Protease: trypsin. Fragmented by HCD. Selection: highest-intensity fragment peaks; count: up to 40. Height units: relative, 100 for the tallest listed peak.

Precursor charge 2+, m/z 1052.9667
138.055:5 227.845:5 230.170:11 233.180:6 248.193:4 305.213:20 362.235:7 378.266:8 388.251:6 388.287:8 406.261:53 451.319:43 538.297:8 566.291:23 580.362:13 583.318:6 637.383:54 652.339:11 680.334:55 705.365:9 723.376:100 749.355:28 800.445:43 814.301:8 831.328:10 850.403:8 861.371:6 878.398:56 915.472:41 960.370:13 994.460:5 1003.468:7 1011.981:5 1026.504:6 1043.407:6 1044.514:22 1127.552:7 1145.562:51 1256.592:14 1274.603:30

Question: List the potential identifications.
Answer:
1. (+304.21)-TC(+57.02)NC(+47.98)ETEDYGEK(+304.21) - probable

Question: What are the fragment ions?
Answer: 680.334 -> b3; 637.383 -> y3; 406.261 -> b1; 1145.562 -> y7; 800.445 -> y4; 451.319 -> y1; 915.472 -> y5; 1274.603 -> y8; 566.291 -> b2; 1044.514 -> y6; 305.213 -> intact tag; 1256.592 -> y8-H2O; 580.362 -> y2; 960.370 -> b5; 652.339 -> a3; 831.328 -> b4; 814.301 -> b4-NH3; 378.266 -> a1; 538.297 -> a2; 1127.552 -> y7-H2O; 1026.504 -> y6-H2O; 1043.407 -> b6-H2O